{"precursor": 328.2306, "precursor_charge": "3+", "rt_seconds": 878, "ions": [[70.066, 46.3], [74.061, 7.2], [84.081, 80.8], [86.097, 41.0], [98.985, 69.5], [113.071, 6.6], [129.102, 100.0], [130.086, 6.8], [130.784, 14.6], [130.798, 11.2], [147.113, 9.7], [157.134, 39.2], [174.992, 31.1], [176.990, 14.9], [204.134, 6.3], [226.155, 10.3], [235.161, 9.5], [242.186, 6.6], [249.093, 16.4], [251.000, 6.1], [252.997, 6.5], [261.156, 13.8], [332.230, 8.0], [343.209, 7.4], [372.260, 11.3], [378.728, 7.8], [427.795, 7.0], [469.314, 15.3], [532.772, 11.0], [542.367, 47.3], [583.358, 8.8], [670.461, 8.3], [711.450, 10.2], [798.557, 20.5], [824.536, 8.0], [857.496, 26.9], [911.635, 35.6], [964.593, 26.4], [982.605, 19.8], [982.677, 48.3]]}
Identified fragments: 147.113 y1, 74.061 y1++, 204.134 y2, 332.230 y3, 542.367 y5, 670.461 y6, 798.557 y7, 911.635 y8, 129.102 y1-H2O, 130.086 y1-NH3, 157.134 a2, 982.677 precursor, 70.066 P immonium, 84.081 K-NH3 immonium, 86.097 L/I immonium
Interpretation: ALKKPIKGK
Assignment confidence: 99%
Chemical formula: C46H87N13O10
Calculated monoisotopic mass: 981.6699 Da
Error: +0.1 ppm
Explained intensity: 57%
Bonds covered: 7 of 8
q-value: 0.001
Protein's organism: Homo sapiens
Neutral mass: 981.670 Da
Probably co-isolated: GTLKNPPKK (3+, m/z 328.21): 372.260 y3, 469.314 y4, 583.358 y5, 711.450 y6, 824.536 y7

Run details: Source species: Homo sapiens. Sample details: material: lung tumor tissue; clinical group: non-small cell lung carcinoma; extract: MHC class I immunoprecipitation (W6/32), eluted peptides. No digest: the peptides were measured without adding a protease. Source instrument: orbitrap.